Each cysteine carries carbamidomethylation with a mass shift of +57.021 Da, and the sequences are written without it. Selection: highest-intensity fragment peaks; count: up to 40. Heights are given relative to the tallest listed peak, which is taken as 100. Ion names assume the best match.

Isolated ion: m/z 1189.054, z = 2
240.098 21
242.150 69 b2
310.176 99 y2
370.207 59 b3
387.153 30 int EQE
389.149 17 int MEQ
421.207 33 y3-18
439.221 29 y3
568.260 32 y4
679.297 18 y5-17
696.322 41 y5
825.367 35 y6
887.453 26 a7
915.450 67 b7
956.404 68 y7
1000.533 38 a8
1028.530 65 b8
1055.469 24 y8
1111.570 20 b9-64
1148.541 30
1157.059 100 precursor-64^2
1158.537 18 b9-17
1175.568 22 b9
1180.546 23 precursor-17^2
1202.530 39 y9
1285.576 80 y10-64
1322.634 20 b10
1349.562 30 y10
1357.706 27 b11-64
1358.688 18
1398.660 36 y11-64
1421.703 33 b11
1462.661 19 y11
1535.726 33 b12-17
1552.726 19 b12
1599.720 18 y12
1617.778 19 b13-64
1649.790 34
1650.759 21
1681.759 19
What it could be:
#1 LQQFFNHIM(ox)FVMEQEEYK 0.99
Calculated monoisotopic mass: 2376.0919 Da
Intensity explained: 90%
Bonds covered: 13 of 17
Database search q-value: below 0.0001
Neutral mass: 2376.093 Da
Order not shown by the fragments: L1-Q2, F4-N6, Y17-K18

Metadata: Origin (species): Drosophila melanogaster. Recorded for this sample: material: flight muscle. The protease used was trypsin. The instrument was Q Exactive HF, and the fragmentation method was HCD.